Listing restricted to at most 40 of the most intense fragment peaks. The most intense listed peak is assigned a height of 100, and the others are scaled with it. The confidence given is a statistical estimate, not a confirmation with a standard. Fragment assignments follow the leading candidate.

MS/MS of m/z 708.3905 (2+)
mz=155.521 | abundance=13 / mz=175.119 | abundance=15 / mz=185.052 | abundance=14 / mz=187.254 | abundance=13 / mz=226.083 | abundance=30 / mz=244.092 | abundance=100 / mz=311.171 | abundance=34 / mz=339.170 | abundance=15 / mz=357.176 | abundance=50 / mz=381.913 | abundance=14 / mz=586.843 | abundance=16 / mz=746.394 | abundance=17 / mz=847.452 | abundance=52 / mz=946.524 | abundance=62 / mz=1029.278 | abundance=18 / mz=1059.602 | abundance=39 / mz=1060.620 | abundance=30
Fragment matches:
y6+	746.394
y7+	847.452
y8+	946.524
y9+	1059.602
y10++	586.843
b2+	244.092
b3+	357.176
b2-H2O+	226.083
b3-H2O+	339.170
Putative IDs:
1. ENIIVTDKVQEK (fairly confident)
Formula: C61H106N16O22
Calculated mass: 1414.7668 Da
Bond coverage: 5 of 11
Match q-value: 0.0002
Order not fixed by the main ion series: E1-N2, D7-K12

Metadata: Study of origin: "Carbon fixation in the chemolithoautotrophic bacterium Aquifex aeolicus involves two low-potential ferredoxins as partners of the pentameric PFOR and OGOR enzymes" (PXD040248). Sample: Aquifex aeolicus. Experimental condition: strain: VF5; material: cells; medium: SME mineral medium with H2/CO2 and thiosulfate; time: late exponential phase; extract: soluble fraction. Enzyme: trypsin. Spectra were acquired by HCD fragmentation; the instrument was Q Exactive.